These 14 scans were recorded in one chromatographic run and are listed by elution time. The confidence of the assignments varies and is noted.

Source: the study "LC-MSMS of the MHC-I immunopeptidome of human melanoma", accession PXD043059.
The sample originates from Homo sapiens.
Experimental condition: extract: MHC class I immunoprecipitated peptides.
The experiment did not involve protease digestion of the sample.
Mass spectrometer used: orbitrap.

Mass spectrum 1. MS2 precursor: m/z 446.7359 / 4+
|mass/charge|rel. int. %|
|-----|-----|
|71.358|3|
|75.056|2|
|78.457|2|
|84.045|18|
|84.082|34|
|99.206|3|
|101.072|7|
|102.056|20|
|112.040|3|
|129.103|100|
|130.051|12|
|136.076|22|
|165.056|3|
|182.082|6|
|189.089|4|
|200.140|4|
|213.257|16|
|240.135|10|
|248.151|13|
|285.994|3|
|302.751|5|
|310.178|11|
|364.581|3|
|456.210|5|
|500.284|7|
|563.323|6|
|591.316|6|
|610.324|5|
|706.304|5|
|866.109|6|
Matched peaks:
y1: 182.082
y2: 310.178
y4++: 248.151
y5: 610.324
y10++: 563.323
b1: 130.051
b4-H2O: 456.210
a1: 102.056
imm(E-H2O): 84.045
imm(K-NH3): 84.082
imm(Q): 101.072
imm(Y): 136.076
Sequence: (+42.01)-SEKSGQSTKAKDGKKY (90%)
PTMs: acetylation on the N-terminus; Molecular formula: C75H126N22O28; Error: +1.8 ppm; Bonds covered: 6 of 15; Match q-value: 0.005; Order taken from the database: E2-Q6, S7-K11, G13-K14

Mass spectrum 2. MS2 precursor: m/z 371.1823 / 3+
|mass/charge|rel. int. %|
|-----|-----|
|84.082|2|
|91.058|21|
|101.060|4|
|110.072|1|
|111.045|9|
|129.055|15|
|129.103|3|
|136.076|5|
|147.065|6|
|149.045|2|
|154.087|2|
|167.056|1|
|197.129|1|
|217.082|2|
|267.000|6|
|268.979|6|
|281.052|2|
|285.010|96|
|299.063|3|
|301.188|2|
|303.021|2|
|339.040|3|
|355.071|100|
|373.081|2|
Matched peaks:
y3: 301.188
y1-H2O: 129.103
imm(K-NH3): 84.082
imm(Y): 136.076
Sequence: YTDESSKPGK (60%)

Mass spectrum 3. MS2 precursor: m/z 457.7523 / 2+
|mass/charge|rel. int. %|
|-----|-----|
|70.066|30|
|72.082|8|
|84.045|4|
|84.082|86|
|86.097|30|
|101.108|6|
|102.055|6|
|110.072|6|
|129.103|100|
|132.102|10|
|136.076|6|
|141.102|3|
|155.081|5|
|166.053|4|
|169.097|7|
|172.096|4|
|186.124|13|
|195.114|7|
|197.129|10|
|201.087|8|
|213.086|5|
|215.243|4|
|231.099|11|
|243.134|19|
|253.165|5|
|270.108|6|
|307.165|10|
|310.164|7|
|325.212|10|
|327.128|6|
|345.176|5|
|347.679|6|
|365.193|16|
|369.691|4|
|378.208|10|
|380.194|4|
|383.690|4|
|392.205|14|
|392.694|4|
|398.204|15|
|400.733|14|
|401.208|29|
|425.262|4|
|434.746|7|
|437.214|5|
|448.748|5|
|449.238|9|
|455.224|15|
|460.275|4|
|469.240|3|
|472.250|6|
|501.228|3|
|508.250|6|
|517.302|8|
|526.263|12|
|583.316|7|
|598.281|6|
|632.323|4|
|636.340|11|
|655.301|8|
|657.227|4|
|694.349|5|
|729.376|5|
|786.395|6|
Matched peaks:
y1: 132.102
y4: 460.275
y5: 517.302
y6: 632.323
y7: 729.376
y7++: 365.193
y8: 786.395
b2: 186.124
b4: 398.204
b5: 455.224
b6: 583.316
b8++: 392.205
y2-H2O: 243.134
b2-NH3: 169.097
b4-H2O: 380.194
b5-H2O: 437.214
b7-H2O: 636.340
b8-NH3++: 383.690
a1: 101.108
precursor-H2O++: 448.748
precursor-NH3++: 449.238
int. GPD: 270.108
int. GPDG: 327.128
int. PDGKA: 469.240
int. PDGKAE: 598.281
imm(P): 70.066
imm(E-H2O): 84.045
imm(K-NH3): 84.082
imm(L/I): 86.097
imm(E): 102.055
Sequence: KGPDGKAEL (99%)
PTMs: none; Molecular formula: C39H67N11O14; Error: +3.4 ppm; Bonds covered: 7 of 8; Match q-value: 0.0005; Order taken from the database: A7-E8

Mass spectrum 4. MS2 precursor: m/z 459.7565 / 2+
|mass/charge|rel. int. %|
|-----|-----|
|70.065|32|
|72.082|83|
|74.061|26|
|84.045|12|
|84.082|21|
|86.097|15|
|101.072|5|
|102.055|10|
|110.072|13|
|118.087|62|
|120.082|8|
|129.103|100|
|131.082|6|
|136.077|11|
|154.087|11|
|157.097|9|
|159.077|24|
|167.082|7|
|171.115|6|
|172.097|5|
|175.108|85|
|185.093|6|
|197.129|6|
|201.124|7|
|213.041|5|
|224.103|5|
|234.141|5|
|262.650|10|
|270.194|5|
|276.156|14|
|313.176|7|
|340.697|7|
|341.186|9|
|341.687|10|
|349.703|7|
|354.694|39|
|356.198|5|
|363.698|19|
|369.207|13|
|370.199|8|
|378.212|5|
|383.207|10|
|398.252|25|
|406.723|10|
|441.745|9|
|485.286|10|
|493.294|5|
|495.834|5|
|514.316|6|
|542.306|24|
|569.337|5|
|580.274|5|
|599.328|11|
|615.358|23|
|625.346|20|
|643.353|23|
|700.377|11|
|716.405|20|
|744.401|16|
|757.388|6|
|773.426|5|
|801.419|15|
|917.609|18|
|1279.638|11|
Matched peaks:
y1: 118.087
y2: 175.108
y3: 276.156
b2: 270.194
b3: 398.252
b4: 485.286
b5: 542.306
b6: 643.353
b7: 744.401
b8: 801.419
y2-H2O: 157.097
b4-H2O++: 234.141
b5-H2O++: 262.650
b6-H2O: 625.346
b6-H2O++: 313.176
b7-H2O++: 363.698
a6: 615.358
a7: 716.405
a8: 773.426
int. GT-CO: 131.082
int. GT: 159.077
imm(V): 72.082
imm(T): 74.061
imm(Q-NH3): 84.045
imm(L/I): 86.097
imm(Q): 101.072
Sequence: RLQSGTTGV (99%)
PTMs: none; Molecular formula: C37H67N13O14; Error: +5.9 ppm; Bonds covered: 7 of 8; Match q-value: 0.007; Order taken from the database: R1-L2

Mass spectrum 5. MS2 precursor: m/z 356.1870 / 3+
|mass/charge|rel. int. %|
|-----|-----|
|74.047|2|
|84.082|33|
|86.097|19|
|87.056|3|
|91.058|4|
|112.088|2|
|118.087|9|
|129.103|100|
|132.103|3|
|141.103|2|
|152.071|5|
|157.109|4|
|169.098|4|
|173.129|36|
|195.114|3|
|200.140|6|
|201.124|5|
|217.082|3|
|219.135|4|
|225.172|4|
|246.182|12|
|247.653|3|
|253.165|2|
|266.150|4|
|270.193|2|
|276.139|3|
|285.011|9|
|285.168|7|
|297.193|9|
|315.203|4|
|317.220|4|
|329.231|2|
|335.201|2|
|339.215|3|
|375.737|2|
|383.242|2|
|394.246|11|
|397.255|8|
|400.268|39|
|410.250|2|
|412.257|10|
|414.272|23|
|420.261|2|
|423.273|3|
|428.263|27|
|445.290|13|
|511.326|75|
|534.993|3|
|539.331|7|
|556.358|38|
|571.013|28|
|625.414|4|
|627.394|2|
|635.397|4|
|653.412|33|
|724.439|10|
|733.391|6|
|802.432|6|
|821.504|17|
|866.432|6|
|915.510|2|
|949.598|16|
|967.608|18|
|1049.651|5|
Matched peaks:
y1: 132.103
y2: 219.135
y7: 866.432
b2: 201.124
y6-H2O: 733.391
y7-CH4SO: 802.432
y8-CH4SO: 915.510
a2: 173.129
imm(K-NH3): 84.082
imm(L/I): 86.097
Sequence: SLDEKM(+15.99)KSL (50%) / YSSVSEPAKV (10%)

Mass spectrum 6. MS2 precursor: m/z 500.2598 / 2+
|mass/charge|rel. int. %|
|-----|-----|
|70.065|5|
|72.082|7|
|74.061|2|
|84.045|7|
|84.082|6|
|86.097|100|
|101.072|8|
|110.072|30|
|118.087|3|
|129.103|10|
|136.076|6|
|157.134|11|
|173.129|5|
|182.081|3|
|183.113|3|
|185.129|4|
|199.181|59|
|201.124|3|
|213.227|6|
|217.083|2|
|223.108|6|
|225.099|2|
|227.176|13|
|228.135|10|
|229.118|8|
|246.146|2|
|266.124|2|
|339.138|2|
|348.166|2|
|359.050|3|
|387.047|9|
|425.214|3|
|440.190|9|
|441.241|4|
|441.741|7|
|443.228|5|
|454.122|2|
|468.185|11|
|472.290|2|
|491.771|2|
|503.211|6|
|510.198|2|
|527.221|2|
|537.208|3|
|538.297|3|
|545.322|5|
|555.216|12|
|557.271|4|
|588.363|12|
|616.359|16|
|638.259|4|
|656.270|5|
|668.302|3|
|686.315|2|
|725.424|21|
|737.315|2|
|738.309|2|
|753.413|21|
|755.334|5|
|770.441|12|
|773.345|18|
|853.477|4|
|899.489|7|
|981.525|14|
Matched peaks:
y1: 118.087
y4: 443.228
y5: 557.271
y6: 686.315
y7: 773.345
b2: 227.176
y2-H2O: 201.124
y4-H2O: 425.214
y6-H2O: 668.302
y7-H2O: 755.334
a2: 199.181
int. SE: 217.083
int. HS: 225.099
int. NHST: 440.190
int. SENH: 468.185
imm(V): 72.082
imm(T): 74.061
imm(E-H2O): 84.045
imm(L/I): 86.097
imm(H): 110.072
Sequence: LLSENHSTV (99%)
PTMs: none; Molecular formula: C42H70N12O16; Error: +1.8 ppm; Bonds covered: 5 of 8; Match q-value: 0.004; Order taken from the database: H6-T8

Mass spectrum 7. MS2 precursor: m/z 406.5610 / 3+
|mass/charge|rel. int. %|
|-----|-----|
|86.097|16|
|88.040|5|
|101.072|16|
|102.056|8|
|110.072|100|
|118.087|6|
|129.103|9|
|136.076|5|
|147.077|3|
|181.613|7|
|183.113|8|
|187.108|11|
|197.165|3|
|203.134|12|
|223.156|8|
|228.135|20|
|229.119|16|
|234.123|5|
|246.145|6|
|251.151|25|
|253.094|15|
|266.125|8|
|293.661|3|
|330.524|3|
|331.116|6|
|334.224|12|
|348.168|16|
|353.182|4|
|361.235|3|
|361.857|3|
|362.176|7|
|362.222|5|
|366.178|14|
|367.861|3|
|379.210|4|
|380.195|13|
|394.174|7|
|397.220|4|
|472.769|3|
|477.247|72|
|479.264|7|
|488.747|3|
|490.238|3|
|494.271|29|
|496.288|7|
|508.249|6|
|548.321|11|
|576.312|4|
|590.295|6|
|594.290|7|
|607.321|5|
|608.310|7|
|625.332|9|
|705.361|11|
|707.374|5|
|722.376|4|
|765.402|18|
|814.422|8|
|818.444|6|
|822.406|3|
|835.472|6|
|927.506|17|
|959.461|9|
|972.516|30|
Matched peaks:
y1: 118.087
y2: 246.145
y4: 496.288
y5: 625.332
y8++: 488.747
b4: 494.271
b6: 722.376
b7: 835.472
b8: 972.516
y2-H2O: 228.135
y2-NH3: 229.119
y3-NH3: 366.178
y4-NH3: 479.264
y5-H2O: 607.321
y5-NH3: 608.310
y6-NH3: 707.374
y7-NH3: 822.406
y8-NH3: 959.461
b3-H2O: 361.235
b3-NH3: 362.222
b3-NH3++: 181.613
b4-NH3: 477.247
b5-NH3: 576.312
b6-NH3: 705.361
b6-NH3++: 353.182
b7-NH3: 818.444
int. LH-CO: 223.156
int. LH: 251.151
int. HD: 253.094
int. HQ: 266.125
int. LHQ: 379.210
int. ELH: 380.195
int. ELHQ: 508.249
imm(L/I): 86.097
imm(D): 88.040
imm(Q): 101.072
imm(E): 102.056
imm(H): 110.072
Sequence: KLHDVELHQV (99%)
PTMs: none; Molecular formula: C54H88N16O16; Error: +3.9 ppm; Bonds covered: 7 of 9; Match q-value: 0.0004; Order taken from the database: K1-L2, H3-D4

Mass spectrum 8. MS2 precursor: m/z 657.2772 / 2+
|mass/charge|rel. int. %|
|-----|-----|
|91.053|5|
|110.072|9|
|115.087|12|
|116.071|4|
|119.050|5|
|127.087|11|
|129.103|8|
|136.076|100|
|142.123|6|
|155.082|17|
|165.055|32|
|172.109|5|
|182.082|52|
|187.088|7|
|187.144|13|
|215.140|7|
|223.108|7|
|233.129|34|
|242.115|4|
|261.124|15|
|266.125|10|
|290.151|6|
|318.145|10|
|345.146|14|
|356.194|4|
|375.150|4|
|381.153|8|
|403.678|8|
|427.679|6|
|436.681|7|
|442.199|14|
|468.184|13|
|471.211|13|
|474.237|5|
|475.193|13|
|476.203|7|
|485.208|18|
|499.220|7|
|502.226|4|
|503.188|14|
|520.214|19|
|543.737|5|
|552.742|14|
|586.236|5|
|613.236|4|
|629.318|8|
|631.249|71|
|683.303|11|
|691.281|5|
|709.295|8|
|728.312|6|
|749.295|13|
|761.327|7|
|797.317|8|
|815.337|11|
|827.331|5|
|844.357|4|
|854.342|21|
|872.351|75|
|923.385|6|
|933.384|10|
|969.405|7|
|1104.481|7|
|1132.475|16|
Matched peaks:
y1: 182.082
y2: 345.146
y3: 442.199
y4: 499.220
y6: 683.303
b4: 503.188
b5: 631.249
b6: 728.312
b7: 815.337
b8: 872.351
b8++: 436.681
b9: 969.405
b9++: 485.208
b10: 1132.475
b5-H2O: 613.236
b7-H2O: 797.317
b8-H2O: 854.342
b8-H2O++: 427.679
b9-H2O++: 476.203
a2: 223.108
a4: 475.193
a8: 844.357
a10: 1104.481
int. GP-CO: 127.087
int. GP: 155.082
int. PY-CO: 233.129
int. PSG: 242.115
int. PY: 261.124
int. HQ: 266.125
int. GPY: 318.145
int. DHQ: 381.153
int. SDHQ: 468.184
imm(H): 110.072
imm(Y): 136.076
Sequence: YSDHQPSGPYY (99%)
PTMs: none; Molecular formula: C60H76N14O20; Error: +2.9 ppm; Bonds covered: 7 of 10; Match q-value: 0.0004; Order taken from the database: Y1-H4

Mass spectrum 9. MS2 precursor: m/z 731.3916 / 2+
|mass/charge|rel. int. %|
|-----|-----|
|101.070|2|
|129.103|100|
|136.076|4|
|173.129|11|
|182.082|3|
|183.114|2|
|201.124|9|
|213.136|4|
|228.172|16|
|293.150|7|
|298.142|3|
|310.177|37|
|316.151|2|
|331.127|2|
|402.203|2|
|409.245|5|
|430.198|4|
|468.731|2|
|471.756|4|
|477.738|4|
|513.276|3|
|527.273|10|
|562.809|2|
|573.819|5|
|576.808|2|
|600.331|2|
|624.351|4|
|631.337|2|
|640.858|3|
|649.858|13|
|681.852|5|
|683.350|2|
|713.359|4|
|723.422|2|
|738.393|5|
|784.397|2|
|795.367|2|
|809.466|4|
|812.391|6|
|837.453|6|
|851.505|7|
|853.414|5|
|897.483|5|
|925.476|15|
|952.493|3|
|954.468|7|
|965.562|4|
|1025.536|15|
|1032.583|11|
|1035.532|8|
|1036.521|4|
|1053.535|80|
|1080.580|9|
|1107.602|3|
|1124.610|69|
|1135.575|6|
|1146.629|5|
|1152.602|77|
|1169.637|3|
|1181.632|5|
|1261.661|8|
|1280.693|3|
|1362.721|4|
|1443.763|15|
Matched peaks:
y1: 182.082
y2: 310.177
y3: 409.245
y8: 1032.583
y9: 1146.629
y9++: 573.819
y10: 1261.661
y10++: 631.337
y11: 1362.721
y11++: 681.852
b2: 201.124
b3: 316.151
b4: 430.198
b6: 683.350
b7: 812.391
b8: 925.476
b9: 1053.535
b9++: 527.273
b10: 1152.602
b10++: 576.808
b11: 1280.693
b11++: 640.858
y2-NH3: 293.150
b2-H2O: 183.114
b3-H2O: 298.142
b7-NH3: 795.367
b9-H2O: 1035.532
b9-NH3: 1036.521
b10-NH3: 1135.575
a2: 173.129
a4: 402.203
a7: 784.397
a8: 897.483
a9: 1025.536
a10: 1124.610
int. VK: 228.172
int. TDN: 331.127
int. PRELQ: 624.351
int. PRELQV: 723.422
imm(Q): 101.070
imm(Y): 136.076
Sequence: VTDNPRELQVKY (99%)
PTMs: none; Molecular formula: C64H104N18O21; Error: +4.3 ppm; Bonds covered: 10 of 11; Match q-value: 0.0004; Order taken from the database: P5-R6

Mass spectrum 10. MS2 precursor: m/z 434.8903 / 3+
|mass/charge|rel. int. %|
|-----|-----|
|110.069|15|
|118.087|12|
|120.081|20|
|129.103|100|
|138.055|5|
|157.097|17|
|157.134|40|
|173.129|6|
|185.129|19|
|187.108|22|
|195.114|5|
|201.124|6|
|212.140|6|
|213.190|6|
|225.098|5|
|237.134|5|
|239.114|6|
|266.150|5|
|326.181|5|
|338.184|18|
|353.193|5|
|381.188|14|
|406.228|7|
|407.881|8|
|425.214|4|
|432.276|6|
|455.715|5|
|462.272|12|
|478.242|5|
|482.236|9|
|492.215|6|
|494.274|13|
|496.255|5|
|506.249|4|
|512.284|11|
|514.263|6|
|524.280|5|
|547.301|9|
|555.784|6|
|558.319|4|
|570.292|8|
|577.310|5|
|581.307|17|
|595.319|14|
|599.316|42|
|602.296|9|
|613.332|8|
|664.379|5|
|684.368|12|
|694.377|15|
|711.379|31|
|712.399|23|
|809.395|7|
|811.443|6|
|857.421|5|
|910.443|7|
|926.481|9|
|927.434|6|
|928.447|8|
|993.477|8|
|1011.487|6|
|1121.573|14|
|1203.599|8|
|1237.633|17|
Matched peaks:
y1: 118.087
y5: 664.379
y6: 811.443
y6++: 406.228
y7: 926.481
y8++: 514.263
b4: 492.215
b7++: 455.715
b2-CH4SO: 212.140
b8-CH4SO: 993.477
b9-CH4SO: 1121.573
imm(F): 120.081
Sequence: KM(+15.99)TDFDRFKV (90%)
PTMs: oxidation on M2; Molecular formula: C58H91N15O17S; Error: +4.0 ppm; Bonds covered: 6 of 9; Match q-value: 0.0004; Order taken from the database: K1-M2, D6-R7, F8-K9

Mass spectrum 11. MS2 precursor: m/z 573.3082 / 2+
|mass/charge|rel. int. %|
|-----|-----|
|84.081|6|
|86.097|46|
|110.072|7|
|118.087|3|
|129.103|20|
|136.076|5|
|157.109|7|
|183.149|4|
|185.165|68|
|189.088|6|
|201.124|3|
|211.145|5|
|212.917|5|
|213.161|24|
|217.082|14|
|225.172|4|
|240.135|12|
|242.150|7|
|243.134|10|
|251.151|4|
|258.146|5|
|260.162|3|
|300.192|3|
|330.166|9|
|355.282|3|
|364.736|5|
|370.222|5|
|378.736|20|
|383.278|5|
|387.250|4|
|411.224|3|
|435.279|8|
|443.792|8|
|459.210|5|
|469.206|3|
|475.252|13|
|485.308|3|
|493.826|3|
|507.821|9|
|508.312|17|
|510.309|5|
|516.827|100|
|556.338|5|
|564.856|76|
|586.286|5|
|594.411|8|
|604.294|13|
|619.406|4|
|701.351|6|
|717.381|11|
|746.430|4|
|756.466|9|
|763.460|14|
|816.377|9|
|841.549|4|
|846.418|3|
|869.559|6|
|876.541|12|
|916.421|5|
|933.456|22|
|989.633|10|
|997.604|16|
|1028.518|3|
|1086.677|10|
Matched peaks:
y1: 118.087
y4: 475.252
y5: 604.294
y6: 717.381
y7: 846.418
y8: 933.456
b2: 213.161
b3: 300.192
b9: 1028.518
y5-H2O: 586.286
y8-NH3: 916.421
b4-H2O: 411.224
a2: 185.165
int. LSE: 330.166
int. SEIE: 459.210
imm(K-NH3): 84.081
imm(L/I): 86.097
Sequence: VLSEIEKNDV (99%)
PTMs: none; Molecular formula: C49H84N12O19; Error: +3.7 ppm; Bonds covered: 6 of 9; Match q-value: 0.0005; Order taken from the database: V1-L2, K7-D9
Probable second peptide in the scan: RIIPRHLQL [z=2] - y2 260.162, b3 383.278, y6 763.460, y7 876.541, y8 989.633

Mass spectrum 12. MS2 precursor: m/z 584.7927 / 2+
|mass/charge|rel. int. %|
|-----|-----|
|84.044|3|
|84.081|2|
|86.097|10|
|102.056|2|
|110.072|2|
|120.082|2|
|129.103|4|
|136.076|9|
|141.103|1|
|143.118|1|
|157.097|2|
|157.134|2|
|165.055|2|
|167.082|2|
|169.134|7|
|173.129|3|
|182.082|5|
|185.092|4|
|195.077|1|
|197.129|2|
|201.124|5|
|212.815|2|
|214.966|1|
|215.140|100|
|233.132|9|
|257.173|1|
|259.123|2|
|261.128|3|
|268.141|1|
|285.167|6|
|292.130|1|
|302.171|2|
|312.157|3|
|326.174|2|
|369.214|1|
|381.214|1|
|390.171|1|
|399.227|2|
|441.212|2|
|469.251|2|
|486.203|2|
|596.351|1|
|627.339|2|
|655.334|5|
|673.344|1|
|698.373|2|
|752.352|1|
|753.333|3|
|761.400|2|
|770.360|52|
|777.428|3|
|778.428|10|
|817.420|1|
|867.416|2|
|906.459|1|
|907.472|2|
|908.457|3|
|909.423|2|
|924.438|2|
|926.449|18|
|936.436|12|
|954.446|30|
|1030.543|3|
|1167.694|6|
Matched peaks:
y2: 215.140
y3: 302.171
y4: 399.227
b2: 285.167
b4: 469.251
b5: 655.334
b6: 770.360
b7: 867.416
b8: 954.446
y2-H2O: 197.129
y4-H2O: 381.214
b2-NH3: 268.141
b6-H2O: 752.352
b6-NH3: 753.333
b8-H2O: 936.436
a2: 257.173
a5: 627.339
a8: 926.449
int. PS-CO: 157.097
int. PS-H2O: 167.082
int. PS: 185.092
int. PSWD: 486.203
imm(Q-NH3): 84.044
Sequence: RQPSWDPSPV (99%)
PTMs: none; Molecular formula: C52H77N15O16; Error: +3.1 ppm; Bonds covered: 6 of 9; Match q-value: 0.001; Order taken from the database: R1-Q2, P3-S4, P9-V10

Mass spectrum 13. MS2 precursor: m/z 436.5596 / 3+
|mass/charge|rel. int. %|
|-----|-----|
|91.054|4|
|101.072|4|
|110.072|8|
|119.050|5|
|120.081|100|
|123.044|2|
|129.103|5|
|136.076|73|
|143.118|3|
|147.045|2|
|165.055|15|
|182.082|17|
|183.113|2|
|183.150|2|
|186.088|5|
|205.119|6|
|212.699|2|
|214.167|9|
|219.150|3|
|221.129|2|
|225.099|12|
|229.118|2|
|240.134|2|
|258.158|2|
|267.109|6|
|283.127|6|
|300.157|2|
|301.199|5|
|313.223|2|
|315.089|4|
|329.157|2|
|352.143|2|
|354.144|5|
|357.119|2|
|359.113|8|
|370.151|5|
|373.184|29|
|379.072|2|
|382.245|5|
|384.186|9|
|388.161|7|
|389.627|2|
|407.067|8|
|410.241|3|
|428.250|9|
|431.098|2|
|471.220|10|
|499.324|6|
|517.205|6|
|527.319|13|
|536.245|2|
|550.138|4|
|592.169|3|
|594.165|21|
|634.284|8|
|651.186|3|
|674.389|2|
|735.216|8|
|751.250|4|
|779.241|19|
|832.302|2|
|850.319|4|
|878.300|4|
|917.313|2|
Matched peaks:
y3: 384.186
y4: 471.220
y5: 634.284
b3: 313.223
b4: 428.250
b5: 527.319
b6: 674.389
y2-H2O: 229.118
b4-H2O: 410.241
a5: 499.324
int. SH: 225.099
int. HE: 267.109
int. LAD: 300.157
int. YSH-H2O: 370.151
int. YSH: 388.161
int. YSHE: 517.205
imm(H): 110.072
imm(F): 120.081
imm(Y): 136.076
Sequence: KLADVFYSHEV (99%)
PTMs: none; Molecular formula: C61H90N14O18; Error: +0.9 ppm; Bonds covered: 6 of 10; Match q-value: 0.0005; Order taken from the database: K1-A3, H9-V11

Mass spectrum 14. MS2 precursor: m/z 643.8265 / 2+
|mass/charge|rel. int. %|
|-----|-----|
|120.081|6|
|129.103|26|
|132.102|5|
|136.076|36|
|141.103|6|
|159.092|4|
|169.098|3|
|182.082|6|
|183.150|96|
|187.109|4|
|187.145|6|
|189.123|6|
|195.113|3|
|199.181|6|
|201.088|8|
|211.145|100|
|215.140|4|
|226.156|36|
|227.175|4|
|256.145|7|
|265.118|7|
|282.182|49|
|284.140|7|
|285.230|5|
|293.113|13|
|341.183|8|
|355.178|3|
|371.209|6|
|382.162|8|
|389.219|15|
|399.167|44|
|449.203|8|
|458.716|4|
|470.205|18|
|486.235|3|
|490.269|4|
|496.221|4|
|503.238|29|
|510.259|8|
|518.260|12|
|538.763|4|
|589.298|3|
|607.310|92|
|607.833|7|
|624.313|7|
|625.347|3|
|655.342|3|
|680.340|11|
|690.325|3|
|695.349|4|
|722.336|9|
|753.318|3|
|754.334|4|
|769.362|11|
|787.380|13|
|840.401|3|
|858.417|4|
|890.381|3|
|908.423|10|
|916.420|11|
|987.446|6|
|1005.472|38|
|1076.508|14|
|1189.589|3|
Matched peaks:
y3: 382.162
y4: 510.259
y5: 607.310
y6: 722.336
y7: 908.423
y8: 1005.472
y8++: 503.238
y9: 1076.508
y9++: 538.763
y10: 1189.589
b2: 211.145
b3: 282.182
b6: 680.340
y2-H2O: 201.088
y5-H2O: 589.298
a2: 183.150
int. AP-CO: 141.103
int. AP: 169.098
int. PK: 226.156
int. PW-CO: 256.145
int. YE-CO: 265.118
int. PW: 284.140
int. YE: 293.113
int. DPK: 341.183
int. APW: 355.178
int. PKY: 389.219
int. PWD: 399.167
int. APWD: 470.205
int. PWDP: 496.221
int. PKYE: 518.260
int. PWDPK: 624.313
int. PWDPKY: 787.380
imm(Y): 136.076
imm(W): 159.092
Sequence: PLAPWDPKYEA (99%)
PTMs: none; Molecular formula: C62H87N13O17; Error: +3.2 ppm; Bonds covered: 8 of 10; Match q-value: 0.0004; Order taken from the database: Y9-A11